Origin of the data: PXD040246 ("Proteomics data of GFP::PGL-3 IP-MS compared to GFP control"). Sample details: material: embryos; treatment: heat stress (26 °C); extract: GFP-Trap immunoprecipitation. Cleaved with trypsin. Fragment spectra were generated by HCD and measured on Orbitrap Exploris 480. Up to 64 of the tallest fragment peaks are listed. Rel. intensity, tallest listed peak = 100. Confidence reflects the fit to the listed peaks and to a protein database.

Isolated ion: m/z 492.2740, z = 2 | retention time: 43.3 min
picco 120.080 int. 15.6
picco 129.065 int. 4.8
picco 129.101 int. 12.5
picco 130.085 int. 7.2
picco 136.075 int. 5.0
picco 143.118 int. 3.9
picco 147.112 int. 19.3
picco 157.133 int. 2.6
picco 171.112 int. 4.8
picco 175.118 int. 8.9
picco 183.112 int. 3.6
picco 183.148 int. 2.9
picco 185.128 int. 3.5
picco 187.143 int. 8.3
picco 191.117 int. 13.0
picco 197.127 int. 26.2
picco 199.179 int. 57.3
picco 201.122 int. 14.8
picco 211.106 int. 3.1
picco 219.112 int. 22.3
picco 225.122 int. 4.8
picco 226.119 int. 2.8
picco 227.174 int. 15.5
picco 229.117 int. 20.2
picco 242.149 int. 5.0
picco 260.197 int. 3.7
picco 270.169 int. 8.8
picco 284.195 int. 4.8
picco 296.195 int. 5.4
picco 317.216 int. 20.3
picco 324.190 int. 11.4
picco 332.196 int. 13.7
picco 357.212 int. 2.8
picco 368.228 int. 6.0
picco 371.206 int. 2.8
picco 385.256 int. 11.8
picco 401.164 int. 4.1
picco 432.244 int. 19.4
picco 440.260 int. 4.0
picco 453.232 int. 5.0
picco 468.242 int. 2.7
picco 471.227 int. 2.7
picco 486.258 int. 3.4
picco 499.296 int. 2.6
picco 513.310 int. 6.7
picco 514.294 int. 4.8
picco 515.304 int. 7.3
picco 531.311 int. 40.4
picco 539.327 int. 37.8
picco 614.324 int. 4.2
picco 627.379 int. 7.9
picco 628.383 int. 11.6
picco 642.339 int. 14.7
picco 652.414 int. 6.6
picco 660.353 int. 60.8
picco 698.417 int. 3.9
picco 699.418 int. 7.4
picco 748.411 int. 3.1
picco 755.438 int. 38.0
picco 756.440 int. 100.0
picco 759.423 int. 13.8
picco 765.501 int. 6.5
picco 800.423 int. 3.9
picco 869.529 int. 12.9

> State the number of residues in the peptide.
9 residues in total.

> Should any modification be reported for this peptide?
Yes. On the peptide: cyclisation to pyroglutamate on the N-terminus.

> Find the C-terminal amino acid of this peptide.
Lysine, i.e. K.

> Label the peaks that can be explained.
147.11 → y1
260.20 → y2
317.22 → y3
432.24 → y4
531.31 → y5
660.35 → y6
759.42 → y7
225.12 → b2
324.19 → b3
453.23 → b4
129.10 → y1-H2O
130.09 → y1-NH3
642.34 → y6-H2O
371.21 → y7-H2O++
197.13 → a2
296.20 → a3
401.16 → internal EVDG

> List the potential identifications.
1. (-17.03)-QIVEVDGIK [99%]

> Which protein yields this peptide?
Guanyl-specific ribonuclease pgl-3 (pgl-3, G5EBV6), residues 7 to 15.

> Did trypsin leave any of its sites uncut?
Missed cleavages: none.